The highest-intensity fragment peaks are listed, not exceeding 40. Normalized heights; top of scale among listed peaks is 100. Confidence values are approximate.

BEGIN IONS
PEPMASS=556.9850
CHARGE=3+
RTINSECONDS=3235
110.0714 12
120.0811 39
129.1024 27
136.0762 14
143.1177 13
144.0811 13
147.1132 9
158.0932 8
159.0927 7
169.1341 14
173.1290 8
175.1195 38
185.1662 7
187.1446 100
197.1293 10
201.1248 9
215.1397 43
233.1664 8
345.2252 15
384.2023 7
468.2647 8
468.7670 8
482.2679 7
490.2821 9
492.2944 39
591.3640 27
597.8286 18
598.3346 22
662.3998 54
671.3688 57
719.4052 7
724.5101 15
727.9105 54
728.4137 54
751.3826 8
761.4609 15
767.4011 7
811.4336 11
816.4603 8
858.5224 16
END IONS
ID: TLLFGEKPVAVFGIR with a sodium ion in place of a proton (+21.982 Da); the site is not settled
Conf.: probable, 90%
Could also be: nothing close
Fragment ions:
immonium F: 120.0811
y1-NH3: 158.0932
y1: 175.1195
a2: 187.1446
b2-H2O: 197.1293
b2: 215.1397
y3: 345.2252
y4: 492.2944
y5: 591.3640
y6: 662.3998
y12^2: 671.3688
y13-NH3^2: 719.4052
y13^2: 727.9105
y13^2 iso1: 728.4137
y7: 761.4609
b7: 811.4336
y8: 858.5224

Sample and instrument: Proteolysis: trypsin. MS2 fragmentation method: HCD.